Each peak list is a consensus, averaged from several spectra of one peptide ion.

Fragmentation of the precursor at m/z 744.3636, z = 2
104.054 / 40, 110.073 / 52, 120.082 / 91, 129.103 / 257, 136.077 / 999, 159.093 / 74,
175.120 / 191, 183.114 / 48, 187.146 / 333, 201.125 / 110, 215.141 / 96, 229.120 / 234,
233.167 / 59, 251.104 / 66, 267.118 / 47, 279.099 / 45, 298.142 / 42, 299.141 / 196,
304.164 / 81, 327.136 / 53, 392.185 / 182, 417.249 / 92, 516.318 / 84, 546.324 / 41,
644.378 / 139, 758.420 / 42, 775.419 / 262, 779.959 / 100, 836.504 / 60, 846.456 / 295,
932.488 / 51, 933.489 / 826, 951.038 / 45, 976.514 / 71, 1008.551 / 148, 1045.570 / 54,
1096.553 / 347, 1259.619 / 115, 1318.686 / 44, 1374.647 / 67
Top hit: LDYYSAMQVLER
Match probability: 99%
Alternative assignments: n/a
Mods: none
Explained intensity: 72%
Cleavages seen: 11 of 11
Order taken from the database: none
Fragment matches:
ion	m/z
imm Y	136.077
y8	933.489
y9	1096.553
y7	846.456
y6	775.419
b2	229.120
internal-YY-CO	299.141
y1	175.120
b3	392.185
y5	644.378
y10	1259.619
a2	201.125
y3	417.249
y4	516.318
y2	304.164
y11	1374.647
internal-YS	251.104
internal-YY	327.136
internal-DY	279.099
imm M	104.054

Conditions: Sample species: Escherichia coli. Peptide fragmentation: HCD.